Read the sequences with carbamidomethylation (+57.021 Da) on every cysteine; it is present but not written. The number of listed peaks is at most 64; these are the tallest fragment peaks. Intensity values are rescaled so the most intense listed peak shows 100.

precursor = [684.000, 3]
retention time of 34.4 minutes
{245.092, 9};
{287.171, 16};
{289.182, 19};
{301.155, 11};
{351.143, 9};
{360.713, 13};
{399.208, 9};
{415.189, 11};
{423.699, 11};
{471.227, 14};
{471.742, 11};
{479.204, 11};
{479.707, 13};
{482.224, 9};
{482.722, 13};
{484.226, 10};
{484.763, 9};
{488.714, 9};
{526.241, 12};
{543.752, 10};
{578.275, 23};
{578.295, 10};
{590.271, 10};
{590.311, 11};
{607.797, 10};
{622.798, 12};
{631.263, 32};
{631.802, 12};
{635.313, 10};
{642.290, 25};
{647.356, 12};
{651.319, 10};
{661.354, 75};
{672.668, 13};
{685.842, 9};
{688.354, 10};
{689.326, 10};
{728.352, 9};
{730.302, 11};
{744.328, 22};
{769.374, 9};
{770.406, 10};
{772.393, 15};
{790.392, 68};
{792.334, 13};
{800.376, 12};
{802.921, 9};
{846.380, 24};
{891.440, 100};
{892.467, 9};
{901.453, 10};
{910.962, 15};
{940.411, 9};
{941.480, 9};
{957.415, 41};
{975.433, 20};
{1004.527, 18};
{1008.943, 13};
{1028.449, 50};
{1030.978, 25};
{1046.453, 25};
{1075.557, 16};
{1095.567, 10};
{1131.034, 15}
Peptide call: ETGKPM(ox)WEALTEADSVAAK
Est. probability: 99%
PTMs: oxidation on M6
Molecular formula: C88H140N22O32S
Intensity explained: 53%
Bond coverage: 9 of 18
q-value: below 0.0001
Protein match: N-succinylglutamate 5-semialdehyde dehydrogenase 1 (astD1, Q9AAL5)
Neutral mass: 2048.978 Da
Stretches of unproven order: E1-P5, M6-W7, D14-V16, A17-K19
Peak identities: 287.171: internal TGK | 289.182: y3 | 415.189: b7-NH3^2 | 423.699: b7^2 | 479.204: b8-H2O^2 | 479.707: b8-NH3^2 | 590.311: y6 | 642.290: b6-H2O | 661.354: y7 | 769.374: y14^2 | 772.393: y8-H2O | 790.392: y8 | 846.380: b7 | 891.440: y9 | 901.453: y17-H2O^2 | 957.415: b8-H2O | 975.433: b8 | 1004.527: y10 | 1028.449: b9-H2O | 1046.453: b9 | 1075.557: y11

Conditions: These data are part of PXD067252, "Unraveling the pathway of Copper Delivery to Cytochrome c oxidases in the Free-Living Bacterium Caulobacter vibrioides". The sample analysed here came from Caulobacter vibrioides NA1000. Sample details: strain: NA1000; material: whole cells. Protease: trypsin. For these measurements the instrument was timsTOF Pro.